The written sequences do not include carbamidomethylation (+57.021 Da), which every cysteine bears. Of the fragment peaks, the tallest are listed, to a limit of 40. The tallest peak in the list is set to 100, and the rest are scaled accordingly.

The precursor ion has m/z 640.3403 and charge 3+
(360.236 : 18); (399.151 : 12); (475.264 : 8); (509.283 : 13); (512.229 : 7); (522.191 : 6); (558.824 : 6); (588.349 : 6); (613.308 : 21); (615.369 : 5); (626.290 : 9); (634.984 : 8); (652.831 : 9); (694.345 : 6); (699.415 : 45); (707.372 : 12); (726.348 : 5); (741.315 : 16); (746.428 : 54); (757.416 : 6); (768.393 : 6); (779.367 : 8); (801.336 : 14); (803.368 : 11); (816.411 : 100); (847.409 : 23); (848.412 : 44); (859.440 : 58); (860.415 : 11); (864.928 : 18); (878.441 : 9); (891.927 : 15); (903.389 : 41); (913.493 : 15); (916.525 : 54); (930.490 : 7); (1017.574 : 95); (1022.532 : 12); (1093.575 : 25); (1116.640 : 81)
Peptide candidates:
- AGYDDPAIVTGIGTIDGKR (fairly confident)
Formula: C83H135N23O29
Calculated mass: 1917.9796 Da
Mass error: +10.1 ppm
Cleavages seen: 9 of 18
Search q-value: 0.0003
Residues the ladder does not order: A1-D5, P6-A7, G11-I12, G13-T14, G17-R19
Annotation: 360.236: y3, 399.151: int(DDPA), 475.264: y4, 509.283: y10^2, 522.191: b5, 558.824: y11^2, 588.349: y5, 615.369: y12^2, 699.415: y14^2, 746.428: y7, 803.368: b8, 916.525: y9, 1017.574: y10, 1116.640: y11

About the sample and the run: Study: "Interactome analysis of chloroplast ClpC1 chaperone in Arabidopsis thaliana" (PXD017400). Sample source (organism): Arabidopsis thaliana. The sample: material: rosette leaf, StrepTactin affinity eluate. The digestion used trypsin. Tandem mass spectra were obtained on Q Exactive.